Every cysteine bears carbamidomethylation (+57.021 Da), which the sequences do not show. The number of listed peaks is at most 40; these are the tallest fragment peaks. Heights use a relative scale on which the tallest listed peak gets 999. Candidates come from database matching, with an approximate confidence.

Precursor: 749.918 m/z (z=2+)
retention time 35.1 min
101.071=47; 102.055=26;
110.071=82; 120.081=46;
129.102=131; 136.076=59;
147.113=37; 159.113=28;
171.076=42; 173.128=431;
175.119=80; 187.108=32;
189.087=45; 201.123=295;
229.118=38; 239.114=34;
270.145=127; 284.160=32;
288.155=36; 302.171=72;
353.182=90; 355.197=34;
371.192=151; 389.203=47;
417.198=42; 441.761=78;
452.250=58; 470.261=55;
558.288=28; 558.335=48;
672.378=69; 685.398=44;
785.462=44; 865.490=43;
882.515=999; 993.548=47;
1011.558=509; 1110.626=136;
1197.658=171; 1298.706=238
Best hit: TVTSVEPLNGNLVR
How sure: high
PTMs: none
Monoisotopic mass: 1497.8151 Da
Bond coverage: 9 of 13
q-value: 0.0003
Taxon: Mus musculus
Order not fixed by the main ion series: T1-V2, G10-V13
Assignments:
mz,ion
882.515,y(8)+
1011.558,y(9)+
173.128,a(2)+
201.123,b(2)+
1298.706,y(12)+
1197.658,y(11)+
371.192,b(4)-H2O+
1110.626,y(10)+
270.145,internal VTS-H2O
175.119,y(1)+
441.761,y(8)++
302.171,b(3)+
672.378,y(6)+
470.261,b(5)-H2O+
558.335,y(5)+
993.548,y(9)-H2O+
389.203,b(4)+
189.087,internal TS
785.462,y(7)+
865.490,y(8)-NH3+
171.076,internal TS-H2O
417.198,internal TSVE
229.118,internal VE
288.155,internal VTS
187.108,internal SV
284.160,b(3)-H2O+
159.113,internal SV-CO
102.055,E immonium

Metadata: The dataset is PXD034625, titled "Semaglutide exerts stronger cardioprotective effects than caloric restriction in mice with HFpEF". The specimen is from Mus musculus. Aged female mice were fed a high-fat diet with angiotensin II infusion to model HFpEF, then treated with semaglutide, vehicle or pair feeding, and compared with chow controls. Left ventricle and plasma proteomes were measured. Sample details: material: blood plasma. Peptides were generated by digestion with trypsin. Fragmentation method: HCD.